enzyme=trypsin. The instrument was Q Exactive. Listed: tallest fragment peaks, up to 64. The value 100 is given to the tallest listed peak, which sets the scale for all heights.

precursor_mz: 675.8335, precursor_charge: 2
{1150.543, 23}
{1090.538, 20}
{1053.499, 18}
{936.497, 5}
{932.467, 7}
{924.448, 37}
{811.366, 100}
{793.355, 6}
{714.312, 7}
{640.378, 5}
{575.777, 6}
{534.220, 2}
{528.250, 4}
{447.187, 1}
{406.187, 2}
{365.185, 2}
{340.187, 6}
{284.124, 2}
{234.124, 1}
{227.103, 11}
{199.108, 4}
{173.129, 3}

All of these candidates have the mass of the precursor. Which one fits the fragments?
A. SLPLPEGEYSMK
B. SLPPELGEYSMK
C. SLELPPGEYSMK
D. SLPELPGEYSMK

SLPELPGEYSMK (D). In terms of matched b and y ions, the counts are 6 for A, 6 for B, 7 for C and 9 for D.

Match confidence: 0.99
Assignments:
ion	m/z
y3	365.185
y4	528.250
y6	714.312
y7	811.366
y7++	406.187
y8	924.448
y9	1053.499
y10	1150.543
y10++	575.777
y7-H2O	793.355
a2	173.129
internal PE-CO	199.108
internal PE	227.103
internal PGE	284.124
internal LPE	340.187
internal PGEY	447.187
internal PGEYS	534.220